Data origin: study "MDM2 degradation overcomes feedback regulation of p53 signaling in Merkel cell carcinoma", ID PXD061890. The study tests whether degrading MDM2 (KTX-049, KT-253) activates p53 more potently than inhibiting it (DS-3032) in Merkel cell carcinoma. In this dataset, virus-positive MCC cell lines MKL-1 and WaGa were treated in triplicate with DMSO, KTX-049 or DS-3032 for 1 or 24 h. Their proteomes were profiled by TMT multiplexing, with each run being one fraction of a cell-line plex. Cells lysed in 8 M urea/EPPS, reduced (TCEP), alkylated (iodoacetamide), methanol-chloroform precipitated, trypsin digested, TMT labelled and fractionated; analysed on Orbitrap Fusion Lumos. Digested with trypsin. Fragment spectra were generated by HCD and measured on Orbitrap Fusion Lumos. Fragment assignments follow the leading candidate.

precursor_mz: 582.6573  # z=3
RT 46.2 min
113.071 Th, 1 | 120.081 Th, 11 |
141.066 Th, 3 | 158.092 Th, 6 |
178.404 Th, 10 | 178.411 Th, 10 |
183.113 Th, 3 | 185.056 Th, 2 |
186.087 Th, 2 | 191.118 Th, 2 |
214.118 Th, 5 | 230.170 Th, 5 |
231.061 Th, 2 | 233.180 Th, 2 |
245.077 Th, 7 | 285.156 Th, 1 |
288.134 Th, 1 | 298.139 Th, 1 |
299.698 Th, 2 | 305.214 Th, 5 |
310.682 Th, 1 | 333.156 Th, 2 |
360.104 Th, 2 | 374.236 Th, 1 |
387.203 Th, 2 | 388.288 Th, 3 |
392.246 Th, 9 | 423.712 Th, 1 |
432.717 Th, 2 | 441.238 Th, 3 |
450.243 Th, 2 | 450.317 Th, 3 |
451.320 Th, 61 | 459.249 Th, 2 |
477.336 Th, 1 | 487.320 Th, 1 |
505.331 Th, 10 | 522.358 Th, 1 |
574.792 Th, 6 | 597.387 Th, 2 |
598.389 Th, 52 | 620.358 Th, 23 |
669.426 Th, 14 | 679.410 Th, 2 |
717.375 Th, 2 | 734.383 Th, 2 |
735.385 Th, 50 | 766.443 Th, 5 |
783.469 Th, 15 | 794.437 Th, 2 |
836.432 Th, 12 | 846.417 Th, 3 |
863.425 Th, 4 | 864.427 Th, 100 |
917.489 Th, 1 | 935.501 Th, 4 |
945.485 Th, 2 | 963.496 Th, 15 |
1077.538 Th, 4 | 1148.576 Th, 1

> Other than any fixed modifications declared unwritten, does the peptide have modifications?
Affirmative: a TMTpro tag on the N-terminus and a TMTpro tag on K10.

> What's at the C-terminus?
Lysine [K].

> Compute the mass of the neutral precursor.
1744.950 Da, the result of (m/z minus 1.00728) times 3.

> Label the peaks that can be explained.
- y(1) +K[+304.2071], 451.32
- y(2) +F, 598.39
- y(2) 2+, 299.70
- y(3) +A, 669.43
- y(4) +N, 783.47
- b(1) +[+304.2071]-S, 392.25
- b(2) +L, 505.33
- b(3) +D, 620.36
- b(4) +D, 735.39
- b(5) +E, 864.43
- b(6) +V, 963.50
- b(7) +N, 1077.54
- b(8) +A, 1148.58
- y(4)-NH3, 766.44
- b(2)-H2O, 487.32
- b(4)-H2O, 717.38
- b(5)-H2O, 846.42
- b(6)-H2O, 945.49
- a(2), 477.34
- a(5), 836.43
- a(6), 935.50
- int. NA-CO, 158.09
- int. NA, 186.09
- int. VN, 214.12
- int. DD, 231.06
- int. DE, 245.08
- int. VNA, 285.16
- int. NAF, 333.16
- int. DDE, 360.10
- imm F, 120.08
- whole tag, 305.21

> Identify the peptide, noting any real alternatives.
[+304.2071]-SLDDEVNAFK[+304.2071] (0.99)

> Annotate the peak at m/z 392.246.
The annotation at m/z 392.246 is b(1), which stands for the first residue (S), charge 1+.

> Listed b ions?
b1, b2, b3, b4, b5, b6, b7 and b8.

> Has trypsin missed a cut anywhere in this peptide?
Missed sites: 0.

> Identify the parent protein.
Septin-6 (SEPTIN6, Q14141), residues 388 to 397.